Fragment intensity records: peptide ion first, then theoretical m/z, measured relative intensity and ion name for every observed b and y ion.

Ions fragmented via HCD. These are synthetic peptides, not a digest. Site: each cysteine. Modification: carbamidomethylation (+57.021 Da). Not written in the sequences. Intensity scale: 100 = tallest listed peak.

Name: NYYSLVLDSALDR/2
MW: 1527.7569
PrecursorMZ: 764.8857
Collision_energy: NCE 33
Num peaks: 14
175.119 91 y1
278.114 73 b2
290.146 10 y2
403.230 8 y3
441.177 57 b3
474.267 18 y4
528.209 13 b4
561.299 75 y5
676.326 44 y6
789.410 100 y7
888.479 89 y8
1001.563 36 y9
1088.595 79 y10
1251.658 50 y11

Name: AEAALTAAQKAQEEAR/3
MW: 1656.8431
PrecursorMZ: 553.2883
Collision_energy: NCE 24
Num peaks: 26
175.119 1 y1
201.087 34 b2
246.156 3 y2
272.124 18 b3
343.161 10 b4
375.199 1 y3
416.220 2 y7^2
456.245 5 b5
480.249 2 y8^2
504.241 1 y4
515.767 11 y9^2
551.286 21 y10^2
557.293 3 b6
601.810 54 y11^2
628.330 1 b7
632.300 3 y5
642.333 1 b13^2
658.352 40 y12^2
693.870 36 y13^2
699.367 1 b8
703.337 5 y6
729.389 100 y14^2
793.910 3 y15^2
831.432 2 y7
959.490 1 y8
1030.528 1 y9

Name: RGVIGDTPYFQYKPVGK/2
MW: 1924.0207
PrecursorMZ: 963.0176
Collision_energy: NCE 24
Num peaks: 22
204.134 5 y2
303.203 3 y3
313.198 3 b3
400.255 100 y4
426.282 3 b4
528.350 5 y5
598.331 43 b6
617.814 5 b11^2
691.414 5 y6
699.378 14 b7
763.394 3 b13^2
811.920 9 b14^2
861.454 23 b15^2
889.965 10 b16^2
959.495 8 b9
966.541 3 y8
1106.563 9 b10
1226.657 5 y10
1234.621 14 b11
1327.704 19 y11
1397.685 15 b12
1525.780 61 b13

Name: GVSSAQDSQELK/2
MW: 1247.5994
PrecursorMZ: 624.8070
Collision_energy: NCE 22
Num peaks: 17
147.113 23 y1
157.097 21 b2
244.129 25 b3
260.197 8 y2
331.161 8 b4
389.239 9 y3
402.198 17 b5
459.730 13 y8^2
503.246 16 y9^2
530.257 11 b6
546.762 100 y10^2
604.330 15 y5
719.357 17 y6
847.416 43 y7
918.453 21 y8
1005.485 32 y9
1092.517 45 y10